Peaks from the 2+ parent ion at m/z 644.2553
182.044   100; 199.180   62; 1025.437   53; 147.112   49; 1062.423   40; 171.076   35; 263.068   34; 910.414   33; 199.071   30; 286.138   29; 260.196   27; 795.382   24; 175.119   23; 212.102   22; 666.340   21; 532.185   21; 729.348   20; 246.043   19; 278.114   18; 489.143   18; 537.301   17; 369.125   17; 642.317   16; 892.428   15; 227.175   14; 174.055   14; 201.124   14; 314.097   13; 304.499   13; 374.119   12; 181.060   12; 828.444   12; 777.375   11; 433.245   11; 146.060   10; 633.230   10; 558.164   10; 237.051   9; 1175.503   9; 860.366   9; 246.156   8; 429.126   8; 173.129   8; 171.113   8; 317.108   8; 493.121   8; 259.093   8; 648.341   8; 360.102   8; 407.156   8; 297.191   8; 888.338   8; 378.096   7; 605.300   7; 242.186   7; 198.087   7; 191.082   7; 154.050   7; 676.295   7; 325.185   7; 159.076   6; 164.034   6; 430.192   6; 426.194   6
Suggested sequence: DM(ox)DDEESW(kyn)IK (90%)
Chemical formula: C52H78N12O24S
Monoisotopic mass: 1286.4973 Da
Intensity explained: 37%
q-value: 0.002
Protein match: Spectrin alpha chain, non-erythrocytic 1 (SPTAN1, Q13813)
Protein positions: 1772-1781
Neutral mass: 1286.496 Da
Fragment annotation:
| m/z | ion |
|---|---|
| 147.112 | y1 |
| 260.196 | y2 |
| 537.301 | y4 |
| 666.340 | y5 |
| 795.382 | y6 |
| 910.414 | y7 |
| 1025.437 | y8 |
| 263.068 | b2 |
| 378.096 | b3 |
| 493.121 | b4 |
| 242.186 | y2-18 |
| 433.245 | y3-17 |
| 777.375 | y6-18 |
| 199.071 | b2-64 |
| 314.097 | b3-64 |
| 429.126 | b4-64 |
| 558.164 | b5-64 |
| 360.102 | internal DDE |
| 374.119 | internal DEE |
| 407.156 | internal ESW(kyn) |
| 489.143 | internal DDEE |

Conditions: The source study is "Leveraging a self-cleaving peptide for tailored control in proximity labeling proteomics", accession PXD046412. This sample is of Homo sapiens origin. Experimental condition: material: cells; extract: streptavidin pull-down of biotinylated proteins. Proteins were proteolysed with trypsin. Acquisition instrument: Q Exactive HF. Fragments with a clear isotope pattern were recalculated as singly charged ions.